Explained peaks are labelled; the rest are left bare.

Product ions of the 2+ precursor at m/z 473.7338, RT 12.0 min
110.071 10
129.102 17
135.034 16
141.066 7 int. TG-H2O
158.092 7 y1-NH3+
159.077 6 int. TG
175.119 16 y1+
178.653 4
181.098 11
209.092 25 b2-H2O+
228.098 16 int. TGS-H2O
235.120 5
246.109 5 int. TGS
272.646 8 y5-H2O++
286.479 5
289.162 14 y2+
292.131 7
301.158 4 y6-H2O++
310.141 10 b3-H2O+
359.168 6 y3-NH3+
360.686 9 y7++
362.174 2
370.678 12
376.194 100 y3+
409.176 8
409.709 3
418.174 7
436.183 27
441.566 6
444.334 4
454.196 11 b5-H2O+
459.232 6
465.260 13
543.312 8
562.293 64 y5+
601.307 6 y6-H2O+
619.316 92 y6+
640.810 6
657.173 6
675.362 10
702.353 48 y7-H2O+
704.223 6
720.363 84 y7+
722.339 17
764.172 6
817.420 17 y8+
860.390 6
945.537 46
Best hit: EPTGSVSNR, 0.99
Backbone bonds with an ion: 7 of 8; Protein match: E3 ubiquitin-protein ligase RLIM (RLIM, Q9NVW2); Residues: 427-435; Stretches of unproven order: S5-V6

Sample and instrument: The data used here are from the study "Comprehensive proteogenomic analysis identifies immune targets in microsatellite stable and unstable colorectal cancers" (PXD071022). The sample derives from Homo sapiens. Recorded for this sample: material: primary tumor tissue (colon); clinical group: colorectal adenocarcinoma; extract: HLA class I peptides (W6/32 immunoprecipitation). The experiment did not involve protease digestion of the sample. The instrument used was Orbitrap Ascend.